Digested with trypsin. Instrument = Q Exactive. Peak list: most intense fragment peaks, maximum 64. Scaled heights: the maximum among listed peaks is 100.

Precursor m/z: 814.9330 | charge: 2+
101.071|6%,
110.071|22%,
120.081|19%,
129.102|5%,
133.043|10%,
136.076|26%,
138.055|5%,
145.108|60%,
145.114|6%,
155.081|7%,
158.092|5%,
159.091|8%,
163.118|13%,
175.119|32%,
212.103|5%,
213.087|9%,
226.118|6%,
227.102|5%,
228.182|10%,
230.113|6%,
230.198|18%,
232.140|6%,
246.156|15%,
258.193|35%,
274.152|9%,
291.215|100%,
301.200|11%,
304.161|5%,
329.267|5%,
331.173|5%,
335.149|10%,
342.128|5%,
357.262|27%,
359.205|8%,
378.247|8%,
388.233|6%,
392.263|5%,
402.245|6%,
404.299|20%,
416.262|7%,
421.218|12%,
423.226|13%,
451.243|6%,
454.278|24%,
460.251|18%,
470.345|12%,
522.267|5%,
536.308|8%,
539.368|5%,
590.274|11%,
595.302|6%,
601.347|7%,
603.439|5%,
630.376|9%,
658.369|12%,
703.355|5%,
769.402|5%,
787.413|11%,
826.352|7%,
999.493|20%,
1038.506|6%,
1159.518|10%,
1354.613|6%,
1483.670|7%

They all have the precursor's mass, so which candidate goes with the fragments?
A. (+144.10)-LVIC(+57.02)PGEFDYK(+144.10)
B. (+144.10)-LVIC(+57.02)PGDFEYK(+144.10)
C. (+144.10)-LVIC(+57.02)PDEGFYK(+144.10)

C, (+144.10)-LVIC(+57.02)PDEGFYK(+144.10).

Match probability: 0.99
Peak identities: 291.215: y1, 454.278: y2, 601.347: y3, 658.369: y4, 787.413: y5, 999.493: y7, 1159.518: y8, 258.193: b1, 357.262: b2, 470.345: b3, 630.376: b4, 769.402: y5-H2O, 230.198: a1, 329.267: a2, 213.087: internal-PD, 342.128: internal-PDE, 120.081: imm F, 133.043: imm C(cam), 136.076: imm Y, 145.108: cleaved tag